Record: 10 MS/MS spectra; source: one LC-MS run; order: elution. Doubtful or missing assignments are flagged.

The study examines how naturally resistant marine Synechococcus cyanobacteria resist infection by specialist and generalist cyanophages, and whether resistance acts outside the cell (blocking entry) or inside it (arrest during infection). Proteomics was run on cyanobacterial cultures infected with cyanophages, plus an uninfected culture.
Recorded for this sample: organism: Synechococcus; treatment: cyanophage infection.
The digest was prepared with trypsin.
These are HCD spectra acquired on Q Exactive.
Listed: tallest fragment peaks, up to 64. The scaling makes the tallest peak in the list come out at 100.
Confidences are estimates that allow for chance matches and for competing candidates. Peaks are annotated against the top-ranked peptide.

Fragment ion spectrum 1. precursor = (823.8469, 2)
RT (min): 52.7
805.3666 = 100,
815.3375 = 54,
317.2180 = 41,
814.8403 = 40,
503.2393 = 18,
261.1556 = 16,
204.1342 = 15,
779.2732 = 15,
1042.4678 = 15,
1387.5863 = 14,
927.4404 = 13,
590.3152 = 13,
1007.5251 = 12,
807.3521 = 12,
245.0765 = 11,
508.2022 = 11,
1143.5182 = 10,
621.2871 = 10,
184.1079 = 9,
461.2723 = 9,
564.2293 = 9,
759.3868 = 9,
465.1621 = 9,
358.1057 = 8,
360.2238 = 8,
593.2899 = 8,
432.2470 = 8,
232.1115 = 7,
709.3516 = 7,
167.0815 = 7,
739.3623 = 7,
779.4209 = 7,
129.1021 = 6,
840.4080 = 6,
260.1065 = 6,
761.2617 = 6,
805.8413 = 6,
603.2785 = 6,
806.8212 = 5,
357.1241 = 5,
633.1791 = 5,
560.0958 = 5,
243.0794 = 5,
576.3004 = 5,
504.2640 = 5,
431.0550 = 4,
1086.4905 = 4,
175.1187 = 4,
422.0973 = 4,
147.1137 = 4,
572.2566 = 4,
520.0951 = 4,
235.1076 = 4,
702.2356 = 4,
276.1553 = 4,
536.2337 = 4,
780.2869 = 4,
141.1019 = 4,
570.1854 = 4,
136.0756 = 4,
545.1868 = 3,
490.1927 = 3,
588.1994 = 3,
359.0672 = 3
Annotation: 815.3375: prec-NH3++, 814.8403: prec-H2O++, 1042.4678: y8+, 1387.5863: y11+, 927.4404: y7+, 1143.5182: y9+, 461.2723: y3+, 358.1057: b3-NH3+, 232.1115: a2+, 739.3623: y5+, 129.1021: y1-H2O+, 840.4080: y6+, 260.1065: b2+, 357.1241: b3-H2O+, 243.0794: b2-NH3+, 576.3004: y4+, 147.1137: y1+, 572.2566: y9++, 702.2356: b6-H2O+, 276.1553: y2+, 136.0756: imm Y, 588.1994: b5-NH3+
Candidate sequences:
  QMDETDSTYDK[+57.0215]EK (confidence 0.70)

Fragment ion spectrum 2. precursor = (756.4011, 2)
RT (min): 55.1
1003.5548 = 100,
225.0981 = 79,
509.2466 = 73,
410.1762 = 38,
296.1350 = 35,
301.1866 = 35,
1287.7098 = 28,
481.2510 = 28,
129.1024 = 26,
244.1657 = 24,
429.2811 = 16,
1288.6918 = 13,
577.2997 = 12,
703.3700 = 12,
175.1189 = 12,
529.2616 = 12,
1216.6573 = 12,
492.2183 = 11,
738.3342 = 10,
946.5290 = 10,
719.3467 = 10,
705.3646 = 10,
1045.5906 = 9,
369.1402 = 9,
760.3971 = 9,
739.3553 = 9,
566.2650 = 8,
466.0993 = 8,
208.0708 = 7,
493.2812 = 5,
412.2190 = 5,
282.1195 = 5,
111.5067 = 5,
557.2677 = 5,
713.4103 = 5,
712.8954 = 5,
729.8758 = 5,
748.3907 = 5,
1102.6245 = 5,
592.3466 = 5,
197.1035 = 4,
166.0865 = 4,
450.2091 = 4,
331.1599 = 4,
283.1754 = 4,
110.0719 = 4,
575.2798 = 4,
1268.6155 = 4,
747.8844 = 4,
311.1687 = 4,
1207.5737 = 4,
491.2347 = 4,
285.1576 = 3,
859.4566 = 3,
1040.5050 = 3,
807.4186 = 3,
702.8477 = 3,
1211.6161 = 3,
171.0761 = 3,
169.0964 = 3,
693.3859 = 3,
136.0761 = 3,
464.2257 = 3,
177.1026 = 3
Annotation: none
Candidate sequences: no confident match

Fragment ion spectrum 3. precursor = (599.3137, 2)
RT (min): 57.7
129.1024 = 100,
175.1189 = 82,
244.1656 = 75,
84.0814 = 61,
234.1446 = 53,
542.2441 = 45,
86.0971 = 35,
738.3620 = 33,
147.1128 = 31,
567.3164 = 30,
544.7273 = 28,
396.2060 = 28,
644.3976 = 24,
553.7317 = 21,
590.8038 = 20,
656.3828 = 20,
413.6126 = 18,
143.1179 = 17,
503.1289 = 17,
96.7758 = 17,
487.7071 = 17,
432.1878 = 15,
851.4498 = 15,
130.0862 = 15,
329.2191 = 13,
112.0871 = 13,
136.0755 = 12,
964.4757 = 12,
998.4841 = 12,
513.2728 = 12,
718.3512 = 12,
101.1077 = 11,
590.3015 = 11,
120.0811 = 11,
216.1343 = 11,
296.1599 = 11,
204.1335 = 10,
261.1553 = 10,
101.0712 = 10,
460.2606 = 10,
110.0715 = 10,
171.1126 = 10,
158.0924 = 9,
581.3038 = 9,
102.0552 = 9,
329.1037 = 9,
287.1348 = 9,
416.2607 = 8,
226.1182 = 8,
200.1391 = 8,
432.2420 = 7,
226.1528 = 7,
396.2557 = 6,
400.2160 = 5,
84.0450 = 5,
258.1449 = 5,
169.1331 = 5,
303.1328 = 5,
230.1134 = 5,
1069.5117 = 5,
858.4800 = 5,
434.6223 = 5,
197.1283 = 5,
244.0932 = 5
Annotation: none
Candidate sequences: no reliable match

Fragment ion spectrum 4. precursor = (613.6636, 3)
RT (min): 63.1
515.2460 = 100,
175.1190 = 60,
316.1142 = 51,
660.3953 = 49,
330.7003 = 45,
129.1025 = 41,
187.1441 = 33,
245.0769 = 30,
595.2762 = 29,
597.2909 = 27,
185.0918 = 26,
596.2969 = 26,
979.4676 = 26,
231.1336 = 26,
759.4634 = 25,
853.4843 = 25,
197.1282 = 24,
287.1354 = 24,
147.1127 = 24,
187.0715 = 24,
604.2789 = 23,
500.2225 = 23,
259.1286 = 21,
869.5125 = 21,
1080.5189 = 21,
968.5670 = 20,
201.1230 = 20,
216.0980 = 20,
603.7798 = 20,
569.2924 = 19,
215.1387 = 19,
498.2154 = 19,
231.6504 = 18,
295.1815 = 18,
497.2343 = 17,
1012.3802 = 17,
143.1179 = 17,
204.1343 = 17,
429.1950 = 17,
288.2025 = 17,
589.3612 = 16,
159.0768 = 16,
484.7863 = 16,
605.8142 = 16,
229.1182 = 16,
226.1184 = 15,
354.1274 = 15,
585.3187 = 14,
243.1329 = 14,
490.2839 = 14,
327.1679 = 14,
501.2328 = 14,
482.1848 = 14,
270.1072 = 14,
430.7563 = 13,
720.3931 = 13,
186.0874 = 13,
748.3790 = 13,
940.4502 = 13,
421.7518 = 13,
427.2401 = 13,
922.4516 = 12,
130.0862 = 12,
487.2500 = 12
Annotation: 660.3953: b6+, 330.7003: b6++, 129.1025: y1-H2O+, 979.4676: y11+, 759.4634: b7+, 287.1354: int GAGT, 147.1127: y1+, 1080.5189: y12+, 216.0980: int SGA, 295.1815: b5++, 589.3612: b5+, 490.2839: b4+, 430.7563: b8++, 720.3931: y8+, 186.0874: int GAG, 421.7518: b8-H2O++, 922.4516: y10+, 130.0862: y1-NH3+
Candidate sequences:
  RHPVVAVTGS[+27.9949]SGAGTSTVK (confidence 0.10)
  RHPVVAVTGSS[+27.9949]GAGTSTVK (confidence 0.10)
  RHPVVAVTGSSGAGTS[+27.9949]TVK (confidence 0.10)
  RHPVVAVTGSSGAGTST[+27.9949]VK (confidence 0.05)
Positional isomers that this scan does not fully resolve.

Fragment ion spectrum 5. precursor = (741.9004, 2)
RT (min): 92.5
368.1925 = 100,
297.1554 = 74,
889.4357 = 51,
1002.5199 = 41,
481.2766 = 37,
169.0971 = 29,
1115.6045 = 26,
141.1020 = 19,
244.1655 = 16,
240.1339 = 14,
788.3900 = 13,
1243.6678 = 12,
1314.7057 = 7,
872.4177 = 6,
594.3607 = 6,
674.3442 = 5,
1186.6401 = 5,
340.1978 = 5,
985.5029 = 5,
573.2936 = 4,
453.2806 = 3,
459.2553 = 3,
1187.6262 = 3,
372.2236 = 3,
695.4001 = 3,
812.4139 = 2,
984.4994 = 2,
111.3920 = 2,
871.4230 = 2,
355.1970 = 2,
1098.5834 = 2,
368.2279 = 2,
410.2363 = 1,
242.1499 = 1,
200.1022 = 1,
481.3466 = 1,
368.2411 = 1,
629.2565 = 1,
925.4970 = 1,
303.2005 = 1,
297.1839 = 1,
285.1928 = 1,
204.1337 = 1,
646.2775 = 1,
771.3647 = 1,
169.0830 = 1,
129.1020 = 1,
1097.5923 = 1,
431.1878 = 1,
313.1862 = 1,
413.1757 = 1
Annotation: 368.1925: b5+, 297.1554: b4+, 889.4357: y8+, 1002.5199: y9+, 481.2766: b6+, 169.0971: b2+, 1115.6045: y10+, 141.1020: a2+, 244.1655: y2+, 240.1339: b3+, 788.3900: y7+, 1243.6678: y12+, 1314.7057: y13+, 872.4177: y8-NH3+, 594.3607: b7+, 674.3442: y6+, 1186.6401: y11+, 340.1978: a5+, 985.5029: y9-NH3+, 573.2936: y5+, 453.2806: a6+, 459.2553: y4+, 372.2236: y3+, 871.4230: y8-H2O+, 355.1970: y3-NH3+, 1098.5834: y10-NH3+, 242.1499: int GAL, 200.1022: int AAG, 771.3647: y7-NH3+, 129.1020: y1-H2O+, 1097.5923: y10-H2O+, 431.1878: int TNTN, 313.1862: int AGAL
Candidate sequences:
  [+26.0157]-AAAGALITNTNSQPK (confidence 0.90)

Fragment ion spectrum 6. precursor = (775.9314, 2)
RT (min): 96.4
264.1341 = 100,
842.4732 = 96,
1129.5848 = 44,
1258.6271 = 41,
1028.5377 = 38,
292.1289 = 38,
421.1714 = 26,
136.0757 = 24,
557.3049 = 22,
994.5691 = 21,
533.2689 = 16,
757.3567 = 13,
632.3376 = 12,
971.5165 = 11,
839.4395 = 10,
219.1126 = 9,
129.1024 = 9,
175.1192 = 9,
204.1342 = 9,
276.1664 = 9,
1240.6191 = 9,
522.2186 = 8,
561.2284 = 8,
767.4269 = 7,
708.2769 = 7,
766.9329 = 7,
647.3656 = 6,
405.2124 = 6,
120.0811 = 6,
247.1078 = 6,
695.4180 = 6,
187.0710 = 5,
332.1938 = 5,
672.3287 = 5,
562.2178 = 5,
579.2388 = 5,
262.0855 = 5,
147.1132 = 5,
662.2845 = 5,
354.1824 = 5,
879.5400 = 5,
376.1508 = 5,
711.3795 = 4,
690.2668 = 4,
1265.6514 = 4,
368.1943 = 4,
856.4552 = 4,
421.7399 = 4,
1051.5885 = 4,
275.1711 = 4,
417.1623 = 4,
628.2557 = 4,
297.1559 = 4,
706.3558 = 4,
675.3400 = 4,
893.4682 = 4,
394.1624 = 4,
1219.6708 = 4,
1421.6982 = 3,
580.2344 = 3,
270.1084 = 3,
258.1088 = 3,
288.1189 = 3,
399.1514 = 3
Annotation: 557.3049: y7+, 994.5691: b9+, 839.4395: y10-NH3+, 129.1024: y1-H2O+, 204.1342: y2+, 767.4269: prec-NH3++, 766.9329: prec-H2O++, 647.3656: y14++, 695.4180: b6+, 332.1938: y4+, 672.3287: y8+, 147.1132: y1+, 879.5400: b8+, 856.4552: y10+, 1051.5885: b10+, 275.1711: y3+, 1219.6708: b12+
Candidate sequences:
  TRQPLVAIDGPAGAGK (confidence 0.90)

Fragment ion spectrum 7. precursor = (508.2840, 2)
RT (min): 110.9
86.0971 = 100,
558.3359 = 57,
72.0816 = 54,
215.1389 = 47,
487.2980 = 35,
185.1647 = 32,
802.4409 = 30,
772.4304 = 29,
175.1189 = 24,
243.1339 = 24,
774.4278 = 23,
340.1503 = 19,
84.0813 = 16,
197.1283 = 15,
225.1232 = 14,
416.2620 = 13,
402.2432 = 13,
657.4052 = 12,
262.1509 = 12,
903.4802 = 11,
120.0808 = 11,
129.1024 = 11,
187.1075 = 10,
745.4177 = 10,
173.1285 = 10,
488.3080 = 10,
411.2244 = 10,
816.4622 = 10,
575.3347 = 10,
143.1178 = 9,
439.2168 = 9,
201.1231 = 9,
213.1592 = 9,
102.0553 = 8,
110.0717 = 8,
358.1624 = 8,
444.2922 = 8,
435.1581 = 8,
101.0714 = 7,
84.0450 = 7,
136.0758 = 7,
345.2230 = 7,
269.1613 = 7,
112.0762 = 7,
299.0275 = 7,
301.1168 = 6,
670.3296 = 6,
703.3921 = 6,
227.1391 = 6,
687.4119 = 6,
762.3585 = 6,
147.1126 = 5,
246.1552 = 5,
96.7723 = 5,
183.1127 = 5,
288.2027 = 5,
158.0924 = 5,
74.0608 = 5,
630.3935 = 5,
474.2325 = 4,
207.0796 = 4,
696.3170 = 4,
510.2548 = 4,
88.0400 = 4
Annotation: 86.0971: imm L/I, 558.3359: y6+, 72.0816: imm V, 215.1389: a2+, 487.2980: y5+, 772.4304: y8+, 175.1189: y1+, 243.1339: b2+, 340.1503: b3-H2O+, 225.1232: b2-H2O+, 416.2620: y4+, 657.4052: y7+, 439.2168: b4-H2O+, 102.0553: a1+, 358.1624: b3+, 84.0450: imm E-H2O, 345.2230: y3+, 246.1552: y2+, 158.0924: y1-NH3+, 510.2548: b5-H2O+, 88.0400: imm D
Candidate sequences:
  ELDVAAAVAR isolated at M+1 (confidence 0.99)

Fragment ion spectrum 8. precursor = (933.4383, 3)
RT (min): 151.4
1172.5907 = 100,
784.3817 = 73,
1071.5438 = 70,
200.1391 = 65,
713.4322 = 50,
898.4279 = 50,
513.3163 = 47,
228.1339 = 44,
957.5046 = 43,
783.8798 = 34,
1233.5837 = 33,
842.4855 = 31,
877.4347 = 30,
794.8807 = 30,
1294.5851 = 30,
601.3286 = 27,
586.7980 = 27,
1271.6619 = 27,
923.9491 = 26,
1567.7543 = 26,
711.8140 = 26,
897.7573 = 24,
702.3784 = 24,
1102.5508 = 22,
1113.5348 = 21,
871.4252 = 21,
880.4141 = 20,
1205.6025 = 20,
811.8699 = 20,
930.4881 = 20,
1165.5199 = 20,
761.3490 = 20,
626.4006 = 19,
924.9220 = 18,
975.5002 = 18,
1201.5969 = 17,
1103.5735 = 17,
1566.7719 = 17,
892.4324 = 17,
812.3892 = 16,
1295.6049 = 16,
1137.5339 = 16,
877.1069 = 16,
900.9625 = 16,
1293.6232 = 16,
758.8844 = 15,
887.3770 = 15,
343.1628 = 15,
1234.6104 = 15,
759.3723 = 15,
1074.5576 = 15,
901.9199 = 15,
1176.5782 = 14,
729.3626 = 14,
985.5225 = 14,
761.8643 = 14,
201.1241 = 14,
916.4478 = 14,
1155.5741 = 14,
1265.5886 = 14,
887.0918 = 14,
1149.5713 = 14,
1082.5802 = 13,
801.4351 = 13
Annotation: none
Candidate sequences: no confident match

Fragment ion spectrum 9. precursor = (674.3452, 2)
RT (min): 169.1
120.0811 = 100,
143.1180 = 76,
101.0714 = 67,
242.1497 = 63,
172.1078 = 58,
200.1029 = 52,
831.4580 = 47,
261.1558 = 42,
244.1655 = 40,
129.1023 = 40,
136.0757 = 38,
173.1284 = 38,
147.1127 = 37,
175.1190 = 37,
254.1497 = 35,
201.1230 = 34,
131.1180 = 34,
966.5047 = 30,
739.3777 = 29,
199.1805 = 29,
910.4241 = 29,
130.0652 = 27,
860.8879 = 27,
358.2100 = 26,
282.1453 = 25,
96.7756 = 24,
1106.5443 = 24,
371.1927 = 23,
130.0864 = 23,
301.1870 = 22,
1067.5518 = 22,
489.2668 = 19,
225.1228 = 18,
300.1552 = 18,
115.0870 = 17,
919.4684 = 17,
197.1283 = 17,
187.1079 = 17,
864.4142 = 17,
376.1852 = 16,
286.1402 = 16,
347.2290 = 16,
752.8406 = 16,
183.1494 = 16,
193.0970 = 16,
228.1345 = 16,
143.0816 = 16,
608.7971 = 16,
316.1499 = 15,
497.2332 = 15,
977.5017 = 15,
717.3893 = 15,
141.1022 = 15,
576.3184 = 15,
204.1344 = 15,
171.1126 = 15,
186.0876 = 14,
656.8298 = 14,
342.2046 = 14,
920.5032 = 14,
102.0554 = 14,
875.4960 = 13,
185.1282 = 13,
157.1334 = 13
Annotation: 101.0714: imm Q, 242.1497: b2+, 129.1023: y1-H2O+, 147.1127: y1+, 1106.5443: y9+, 371.1927: b3+, 130.0864: y1-NH3+, 489.2668: y4+, 225.1228: b2-NH3+, 187.1079: y2-NH3+, 864.4142: y7+, 376.1852: y3+, 608.7971: y10-H2O++, 977.5017: y8+, 204.1344: y2+, 102.0554: imm E
Candidate sequences:
  LQELM[+15.9949]DLLD[+57.0215]GK (confidence 0.65)
  LQELM[+15.9949]DLLDGK[+57.0215] (confidence 0.05)
Positional isomers that this scan does not fully resolve.

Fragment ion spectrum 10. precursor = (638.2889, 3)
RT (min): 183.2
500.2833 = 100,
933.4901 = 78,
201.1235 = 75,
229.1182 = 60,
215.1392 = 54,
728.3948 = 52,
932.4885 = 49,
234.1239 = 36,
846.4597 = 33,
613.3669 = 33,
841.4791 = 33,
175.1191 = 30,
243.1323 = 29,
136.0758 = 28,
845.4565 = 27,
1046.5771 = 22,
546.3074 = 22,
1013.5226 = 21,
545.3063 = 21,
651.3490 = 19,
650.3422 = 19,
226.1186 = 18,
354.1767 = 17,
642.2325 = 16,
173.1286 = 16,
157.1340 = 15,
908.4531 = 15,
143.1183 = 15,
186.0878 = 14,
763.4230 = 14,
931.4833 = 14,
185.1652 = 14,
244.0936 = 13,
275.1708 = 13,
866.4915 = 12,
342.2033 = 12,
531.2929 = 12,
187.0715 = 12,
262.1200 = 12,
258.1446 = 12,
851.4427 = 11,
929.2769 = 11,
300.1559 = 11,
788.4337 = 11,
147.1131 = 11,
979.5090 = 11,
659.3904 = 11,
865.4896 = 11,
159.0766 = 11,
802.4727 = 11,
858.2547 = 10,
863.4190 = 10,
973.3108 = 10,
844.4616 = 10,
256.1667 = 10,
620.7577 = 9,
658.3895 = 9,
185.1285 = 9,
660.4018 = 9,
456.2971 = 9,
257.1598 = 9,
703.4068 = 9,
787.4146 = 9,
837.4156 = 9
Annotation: 500.2833: y4+, 215.1392: a2+, 728.3948: y6+, 613.3669: y5+, 841.4791: y7+, 243.1323: b2+, 354.1767: int PQQ, 275.1708: y2+, 342.2033: int LDL, 258.1446: y2-NH3+, 300.1559: b3+, 147.1131: y1+, 973.3108: b9+, 257.1598: y2-H2O+
Candidate sequences:
  IEGADFTDAVLDLPQQK + an iron(III) ion in place of three protons (+52.911 Da) (site open) (confidence 0.90)